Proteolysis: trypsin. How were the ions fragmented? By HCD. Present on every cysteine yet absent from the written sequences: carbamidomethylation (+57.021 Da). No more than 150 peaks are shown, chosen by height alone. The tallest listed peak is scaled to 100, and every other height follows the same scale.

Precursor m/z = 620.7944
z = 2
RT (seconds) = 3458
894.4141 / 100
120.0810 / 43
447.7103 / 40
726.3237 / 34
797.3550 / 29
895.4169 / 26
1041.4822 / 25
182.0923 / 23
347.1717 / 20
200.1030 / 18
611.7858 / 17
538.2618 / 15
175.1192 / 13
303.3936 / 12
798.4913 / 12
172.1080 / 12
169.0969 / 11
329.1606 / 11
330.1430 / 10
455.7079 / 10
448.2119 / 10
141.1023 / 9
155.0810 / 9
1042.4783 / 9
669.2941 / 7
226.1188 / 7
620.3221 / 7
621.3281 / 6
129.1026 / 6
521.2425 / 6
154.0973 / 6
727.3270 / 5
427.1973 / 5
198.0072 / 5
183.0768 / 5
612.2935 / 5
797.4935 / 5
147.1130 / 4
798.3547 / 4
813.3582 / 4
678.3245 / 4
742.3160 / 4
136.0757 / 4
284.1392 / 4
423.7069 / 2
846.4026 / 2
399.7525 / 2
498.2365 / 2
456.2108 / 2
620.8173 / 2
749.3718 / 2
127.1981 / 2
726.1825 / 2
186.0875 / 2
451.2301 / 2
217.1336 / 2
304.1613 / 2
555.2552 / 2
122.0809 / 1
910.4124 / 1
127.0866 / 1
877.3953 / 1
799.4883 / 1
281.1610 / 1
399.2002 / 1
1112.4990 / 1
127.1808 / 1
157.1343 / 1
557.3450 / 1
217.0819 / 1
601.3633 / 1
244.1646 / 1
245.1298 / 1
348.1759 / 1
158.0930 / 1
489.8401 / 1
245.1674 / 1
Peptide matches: {"QAFPAGMSFER": "secure"}
PTMs: none | Molecular formula: C55H81N15O16S | Theoretical neutral mass: 1239.5706 Da | Mass error: +2.9 ppm | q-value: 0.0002
Interpreted peaks:
ion	m/z
y(1)	175.1192
y(2)	304.1613
y(3)	451.2301
y(4)	538.2618
y(6)	726.3237
y(7)	797.3550
y(8)	894.4141
y(8)^2	447.7103
y(9)	1041.4822
y(9)^2	521.2425
b(2)	200.1030
b(3)	347.1717
y(1)-NH3	158.0930
y(8)-NH3	877.3953
b(2)-H2O	182.0923
b(2)-NH3	183.0768
b(3)-H2O	329.1606
b(3)-NH3	330.1430
b(4)-NH3	427.1973
b(5)-NH3	498.2365
b(6)-NH3	555.2552
a(2)	172.1080
parent-H2O^2	611.7858
internal PA-CO	141.1023
internal PA	169.0969
internal FP-CO	217.1336
internal PAG	226.1188
internal FP	245.1298
Imm-F	120.0810
b(3) isotope	348.1759
y(8)^2 isotope	448.2119
y(6) isotope	727.3270
y(7) isotope	798.3547
y(8) isotope	895.4169
y(9) isotope	1042.4783